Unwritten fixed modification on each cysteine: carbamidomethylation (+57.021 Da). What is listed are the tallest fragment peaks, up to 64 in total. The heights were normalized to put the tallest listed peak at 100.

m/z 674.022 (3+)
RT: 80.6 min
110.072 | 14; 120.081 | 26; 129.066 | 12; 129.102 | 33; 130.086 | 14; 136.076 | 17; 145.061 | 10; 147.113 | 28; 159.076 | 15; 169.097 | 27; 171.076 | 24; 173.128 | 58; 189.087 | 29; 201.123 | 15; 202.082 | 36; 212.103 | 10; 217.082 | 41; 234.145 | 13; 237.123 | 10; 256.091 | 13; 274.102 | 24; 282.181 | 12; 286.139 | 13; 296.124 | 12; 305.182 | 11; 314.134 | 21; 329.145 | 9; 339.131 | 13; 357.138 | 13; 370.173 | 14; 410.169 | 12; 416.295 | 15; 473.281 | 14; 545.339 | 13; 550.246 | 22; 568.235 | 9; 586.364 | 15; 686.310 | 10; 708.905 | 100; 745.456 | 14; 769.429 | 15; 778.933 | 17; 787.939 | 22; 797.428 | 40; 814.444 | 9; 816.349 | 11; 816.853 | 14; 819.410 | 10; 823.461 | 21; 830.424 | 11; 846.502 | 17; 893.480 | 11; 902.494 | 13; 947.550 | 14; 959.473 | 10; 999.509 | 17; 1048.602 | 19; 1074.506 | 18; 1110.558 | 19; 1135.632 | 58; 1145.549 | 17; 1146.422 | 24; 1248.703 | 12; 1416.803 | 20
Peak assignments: 147.113 (y1), 416.295 (y3), 545.339 (y4), 745.456 (y6), 846.502 (y7), 947.550 (y8), 1048.602 (y9), 1135.632 (y10), 1248.703 (y11), 1416.803 (y13), 708.905 (y13++), 787.939 (y15++), 823.461 (y16++), 902.494 (y18++), 217.082 (b2), 274.102 (b3), 129.102 (y1-H2O), 130.086 (y1-NH3), 778.933 (y15-H2O++), 893.480 (y18-H2O++), 256.091 (b3-H2O), 357.138 (b4-H2O), 189.087 (a2), 129.066 (int. AG), 159.076 (int. GT), 169.097 (int. PA), 173.128 (int. IS-CO), 201.123 (int. IS), 282.181 (int. PAI)
Potential peptides:
- TDGTAGTPAISTTTTVEIRK	99%
Modifications: none | Calculated monoisotopic mass: 2019.0484 Da | Matched intensity: 56% | Bonds covered: 14 of 19 | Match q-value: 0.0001 | Protein: Zinc finger protein 385D (ZNF385D, Q9H6B1) | Observed mass: 2019.044 Da | Order not fixed by the main ion series: T1-D2, G6-T7, P8-A9, T15-V16, I18-R19

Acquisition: Material from Homo sapiens was analysed. Experimental condition: material: brain; extract: sarkosyl-insoluble fraction; method: label-free LC-MS/MS, Q Exactive Plus. Protease for the digest: trypsin. Acquired with HCD fragmentation.